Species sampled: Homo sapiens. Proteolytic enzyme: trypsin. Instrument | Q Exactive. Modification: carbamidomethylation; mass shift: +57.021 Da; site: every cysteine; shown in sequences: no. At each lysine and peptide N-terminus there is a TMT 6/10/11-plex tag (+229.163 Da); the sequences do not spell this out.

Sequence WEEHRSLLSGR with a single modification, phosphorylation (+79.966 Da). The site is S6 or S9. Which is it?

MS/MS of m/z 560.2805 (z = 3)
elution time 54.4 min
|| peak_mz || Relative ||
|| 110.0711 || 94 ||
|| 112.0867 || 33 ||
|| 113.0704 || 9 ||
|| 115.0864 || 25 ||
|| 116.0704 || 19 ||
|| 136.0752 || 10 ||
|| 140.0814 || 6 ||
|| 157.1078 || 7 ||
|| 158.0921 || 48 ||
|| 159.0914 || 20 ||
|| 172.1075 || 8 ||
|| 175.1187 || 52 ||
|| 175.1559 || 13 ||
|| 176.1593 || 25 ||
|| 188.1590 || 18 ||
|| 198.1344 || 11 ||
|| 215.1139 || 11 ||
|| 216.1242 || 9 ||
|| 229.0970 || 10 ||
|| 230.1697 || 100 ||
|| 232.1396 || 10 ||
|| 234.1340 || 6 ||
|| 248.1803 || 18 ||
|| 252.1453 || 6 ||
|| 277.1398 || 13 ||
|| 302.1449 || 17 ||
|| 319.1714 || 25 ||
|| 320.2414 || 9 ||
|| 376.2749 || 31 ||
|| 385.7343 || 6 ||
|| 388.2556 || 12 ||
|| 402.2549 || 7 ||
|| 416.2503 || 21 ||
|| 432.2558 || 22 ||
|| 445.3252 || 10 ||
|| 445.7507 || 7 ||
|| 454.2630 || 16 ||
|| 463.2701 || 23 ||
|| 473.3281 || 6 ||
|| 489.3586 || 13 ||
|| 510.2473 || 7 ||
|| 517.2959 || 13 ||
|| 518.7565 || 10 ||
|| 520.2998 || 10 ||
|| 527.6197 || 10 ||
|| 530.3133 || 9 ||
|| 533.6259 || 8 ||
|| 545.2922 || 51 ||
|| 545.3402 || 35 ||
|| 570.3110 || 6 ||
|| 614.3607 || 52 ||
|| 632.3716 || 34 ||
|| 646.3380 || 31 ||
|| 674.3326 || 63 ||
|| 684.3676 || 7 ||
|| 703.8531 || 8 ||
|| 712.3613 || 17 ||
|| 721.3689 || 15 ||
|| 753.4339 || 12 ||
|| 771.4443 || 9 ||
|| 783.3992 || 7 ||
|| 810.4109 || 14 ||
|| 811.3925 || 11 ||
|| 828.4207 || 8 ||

y3+ at 319.1714, y4+ at 432.2558 and y5+ at 545.3402: consistent with S6, not with S9. The site is S6, and the peptide is written WEEHRS(+79.97)LLSGR.

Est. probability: 99%
Peak assignments: 110.07 (H immonium), 112.09 (R-NH3 immonium), 157.11 (y1-H2O+), 158.09 (y1-NH3+), 159.09 (W immonium), 175.12 (y1+), 215.11 (y2-NH3+), 230.17 (intact tag), 232.14 (y2+), 302.14 (y3-NH3+), 319.17 (y3+), 385.73 (y7-H3PO4++), 388.26 (a1+), 416.25 (b1+), 432.26 (y4+), 454.26 (y8-H3PO4++), 517.30 (a2+), 518.76 (b6-H3PO4++), 527.62 (parent-H3PO4+++), 545.29 (b2+), 545.34 (y5+), 614.36 (y6-H3PO4+), 646.34 (a3+), 674.33 (b3+), 783.40 (a4+), 811.39 (b4+)